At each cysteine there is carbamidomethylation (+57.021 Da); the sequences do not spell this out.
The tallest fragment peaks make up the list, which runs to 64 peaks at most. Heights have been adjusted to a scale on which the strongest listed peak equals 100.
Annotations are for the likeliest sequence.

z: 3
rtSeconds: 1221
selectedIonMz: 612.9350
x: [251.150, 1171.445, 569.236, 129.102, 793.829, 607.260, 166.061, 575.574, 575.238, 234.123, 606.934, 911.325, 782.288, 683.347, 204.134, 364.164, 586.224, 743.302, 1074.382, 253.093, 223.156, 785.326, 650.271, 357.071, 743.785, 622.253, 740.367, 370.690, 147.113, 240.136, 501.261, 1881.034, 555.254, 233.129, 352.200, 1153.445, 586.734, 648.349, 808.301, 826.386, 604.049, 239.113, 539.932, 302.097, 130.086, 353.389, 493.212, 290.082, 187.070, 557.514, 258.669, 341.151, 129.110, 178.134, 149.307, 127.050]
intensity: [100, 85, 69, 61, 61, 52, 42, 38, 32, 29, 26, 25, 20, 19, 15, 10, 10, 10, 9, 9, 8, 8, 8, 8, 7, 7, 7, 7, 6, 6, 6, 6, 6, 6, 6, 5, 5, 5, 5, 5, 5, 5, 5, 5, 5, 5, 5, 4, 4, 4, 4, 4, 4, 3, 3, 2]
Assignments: b2 = 251.150, y9 = 1171.445, y1-H2O = 129.102, y13^2+ = 793.829, precursor-NH3^3+ = 607.260, y14^3+ 13C = 575.574, y14^3+ = 575.238, precursor-H2O^3+ = 606.934, y7 = 911.325, y6 = 782.288, y2 = 204.134, y3 = 364.164, y9^2+ = 586.224, y12^2+ = 743.302, y8 = 1074.382, a2 = 223.156, y13-NH3^2+ = 785.326, y10^2+ = 650.271, y5 = 622.253, y1 = 147.113, b3 = 352.200, y9-H2O = 1153.445, b6-H2O = 648.349, internal HT = 239.113, y1-NH3 = 130.086, y4 = 493.212, internal EC = 290.082, internal GE = 187.070
Putative peptide: IHTGEKPYECEECGK, probability 70% / IHTGEKPYQ(+0.98)CEECGK, probability 20%

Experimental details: The sample was prepared from Homo sapiens. Conditions of this sample: strain: U2OS; treatment: untreated; time: 0 h; extract: His10-SUMO-2 conjugate purification (denaturing). Digestion of the proteins employed trypsin. Fragmentation method: HCD.